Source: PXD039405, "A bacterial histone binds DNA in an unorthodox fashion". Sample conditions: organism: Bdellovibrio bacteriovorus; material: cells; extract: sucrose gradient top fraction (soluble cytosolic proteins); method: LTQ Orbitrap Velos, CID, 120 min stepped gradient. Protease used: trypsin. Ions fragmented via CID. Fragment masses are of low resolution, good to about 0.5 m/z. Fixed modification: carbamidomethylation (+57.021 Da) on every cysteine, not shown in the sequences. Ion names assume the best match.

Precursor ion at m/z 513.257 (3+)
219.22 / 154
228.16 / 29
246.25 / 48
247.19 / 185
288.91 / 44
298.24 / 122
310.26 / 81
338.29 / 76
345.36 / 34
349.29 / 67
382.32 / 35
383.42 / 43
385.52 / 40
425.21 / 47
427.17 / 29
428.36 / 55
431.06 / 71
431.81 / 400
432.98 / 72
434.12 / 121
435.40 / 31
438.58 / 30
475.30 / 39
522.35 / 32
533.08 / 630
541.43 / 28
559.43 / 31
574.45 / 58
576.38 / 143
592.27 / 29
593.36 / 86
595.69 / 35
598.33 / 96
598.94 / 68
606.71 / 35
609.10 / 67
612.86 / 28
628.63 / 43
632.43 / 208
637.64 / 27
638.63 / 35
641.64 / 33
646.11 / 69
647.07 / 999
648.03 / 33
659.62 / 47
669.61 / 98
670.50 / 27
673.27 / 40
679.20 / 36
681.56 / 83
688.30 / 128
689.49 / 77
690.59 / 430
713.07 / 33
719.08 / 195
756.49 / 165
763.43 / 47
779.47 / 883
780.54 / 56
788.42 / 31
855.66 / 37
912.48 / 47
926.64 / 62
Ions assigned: 228.16 [b3-H2O] | 246.25 [b3] | 338.29 [y2] | 431.81 [y10+++] | 475.30 [y3] | 533.08 [y8++] | 576.38 [y4] | 598.33 [y9++] | 647.07 [y10++] | 681.56 [y11-H2O++] | 690.59 [y11++] | 719.08 [y12++] | 788.42 [y6]
Likeliest peptide: TGSPMFEVLTHYR [90%]
Formula: C69H104N18O20S
Calculated mass: 1536.7395 Da
Matched intensity: 45%
Bonds covered: 9 of 12
Source protein: Capsular polysaccharide synthesis enzyme Cap5G (capG, Q6MME0)
Location: 168-180
Species: Bdellovibrio bacteriovorus
Observed mass: 1536.749 Da
Order not fixed by the main ion series: F6-E7, V8-L9, Y12-R13